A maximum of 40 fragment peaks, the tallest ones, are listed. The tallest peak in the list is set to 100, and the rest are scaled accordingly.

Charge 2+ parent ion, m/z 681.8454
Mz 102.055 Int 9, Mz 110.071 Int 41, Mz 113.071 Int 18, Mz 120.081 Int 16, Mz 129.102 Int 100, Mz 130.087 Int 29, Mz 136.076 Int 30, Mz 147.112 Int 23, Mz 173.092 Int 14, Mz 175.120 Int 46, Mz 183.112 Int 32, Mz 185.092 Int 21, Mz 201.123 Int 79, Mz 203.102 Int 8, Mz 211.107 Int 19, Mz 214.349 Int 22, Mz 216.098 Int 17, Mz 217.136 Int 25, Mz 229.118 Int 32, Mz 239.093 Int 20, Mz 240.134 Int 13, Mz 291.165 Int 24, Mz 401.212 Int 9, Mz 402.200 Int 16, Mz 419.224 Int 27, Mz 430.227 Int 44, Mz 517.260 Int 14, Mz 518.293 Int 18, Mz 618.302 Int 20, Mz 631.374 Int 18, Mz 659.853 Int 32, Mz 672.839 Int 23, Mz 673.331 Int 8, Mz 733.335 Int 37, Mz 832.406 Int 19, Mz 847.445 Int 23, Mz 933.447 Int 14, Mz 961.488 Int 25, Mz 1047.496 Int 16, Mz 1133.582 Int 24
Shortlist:
  TTLNTVDTSPGEK	very likely
Modifications: none
Calculated monoisotopic mass: 1361.6674 Da
Mass error: +6.5 ppm
Matched intensity: 38%
Bond coverage: 9 of 12
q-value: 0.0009
From protein: ADP-ribosylation factor GTPase-activating protein 1 (DPMN_082731, A0A9D4BHR2)
Residues: 323-335
Taxon: Dreissena polymorpha
What each peak is: {"147.11": "y1", "517.26": "y5", "618.30": "y6", "733.34": "y7", "832.41": "y8", "1047.50": "y10", "203.10": "b2", "430.23": "b4", "933.45": "b9", "129.10": "y1-H2O", "130.09": "y1-NH3", "185.09": "b2-H2O", "672.84": "parent-H2O++", "673.33": "parent-NH3++", "102.06": "imm. E"}
Probably co-isolated: EVATNSELVQSGK [z=2] - b2 229.12, y3 291.17, y4 419.22, y5 518.29, y6 631.37, y8 847.45, y9 961.49, y11 1133.58

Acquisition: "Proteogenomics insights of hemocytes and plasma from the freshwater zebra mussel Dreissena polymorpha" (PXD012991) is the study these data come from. Taxon: Dreissena polymorpha. The enzyme used for digestion was trypsin. These spectra were measured on Q Exactive.